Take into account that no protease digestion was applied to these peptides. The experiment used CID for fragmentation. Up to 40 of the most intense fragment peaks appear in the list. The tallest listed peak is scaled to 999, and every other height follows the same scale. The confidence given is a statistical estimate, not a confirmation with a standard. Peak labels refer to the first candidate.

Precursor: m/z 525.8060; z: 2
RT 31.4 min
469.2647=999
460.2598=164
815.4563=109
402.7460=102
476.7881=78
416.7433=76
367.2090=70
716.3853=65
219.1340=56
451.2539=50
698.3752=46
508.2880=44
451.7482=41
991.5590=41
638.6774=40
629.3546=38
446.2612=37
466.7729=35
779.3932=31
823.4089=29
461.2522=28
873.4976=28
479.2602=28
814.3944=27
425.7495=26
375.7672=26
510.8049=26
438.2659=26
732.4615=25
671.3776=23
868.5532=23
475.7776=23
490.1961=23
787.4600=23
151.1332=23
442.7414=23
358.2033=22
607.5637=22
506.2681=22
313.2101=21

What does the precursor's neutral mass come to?
Result 1049.597 Da; calc: (m/z − 1.00728) × 2.

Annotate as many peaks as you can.
mz,ion
460.2598,b8^2
815.4563,b7-NH3
416.7433,b7^2
367.2090,b6^2
716.3853,b6-NH3
219.1340,y2
451.2539,b8-H2O^2
451.7482,b8-NH3^2
629.3546,b5-NH3
358.2033,b6-H2O^2
313.2101,b2

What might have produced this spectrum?
RRYVASVSL (99%)

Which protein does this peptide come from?
Kelch-like protein 12 (KLHL12, Q53G59), residues 319 to 327.

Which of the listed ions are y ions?
y2.

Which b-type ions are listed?
b2, b6, b7 and b8.